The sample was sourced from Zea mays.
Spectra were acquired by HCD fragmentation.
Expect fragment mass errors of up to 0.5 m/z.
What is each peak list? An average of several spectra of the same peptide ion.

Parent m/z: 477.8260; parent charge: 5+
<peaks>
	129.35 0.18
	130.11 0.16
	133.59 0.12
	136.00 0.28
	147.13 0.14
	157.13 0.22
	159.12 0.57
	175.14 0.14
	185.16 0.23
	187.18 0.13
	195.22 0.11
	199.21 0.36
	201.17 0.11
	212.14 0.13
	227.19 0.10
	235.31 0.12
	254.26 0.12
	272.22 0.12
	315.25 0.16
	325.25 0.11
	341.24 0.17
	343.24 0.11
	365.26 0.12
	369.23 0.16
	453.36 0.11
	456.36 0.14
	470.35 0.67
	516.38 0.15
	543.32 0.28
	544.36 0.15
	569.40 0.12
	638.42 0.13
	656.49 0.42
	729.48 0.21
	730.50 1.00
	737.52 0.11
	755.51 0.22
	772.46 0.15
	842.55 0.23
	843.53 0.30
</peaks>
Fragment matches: 147.13 is y1 +K, 341.24 is y3 +GH, 543.32 is y5 +SD, 729.48 is y6 +W, 365.26 is y6^2+, 185.16 is b2 +IA, 272.22 is b3 +S, 343.24 is b4 +A, 772.46 is b8, 254.26 is b3-H2O, 325.25 is b4-H2O, 157.13 is a2, 315.25 is a4, 456.36 is b5 or y4, 755.51 is b15^2+ or b8-NH3, 136.00 is immonium Y, 159.12 is immonium W
Candidate peptides:
#1 IASALQSTGHHYEGGFWSDGHK [strong, 90%]
Mods: none | Explained intensity: 39% | Residues whose order the peaks leave open: I1-A2, L5-T8, G9-F16, S18-D19, G20-H21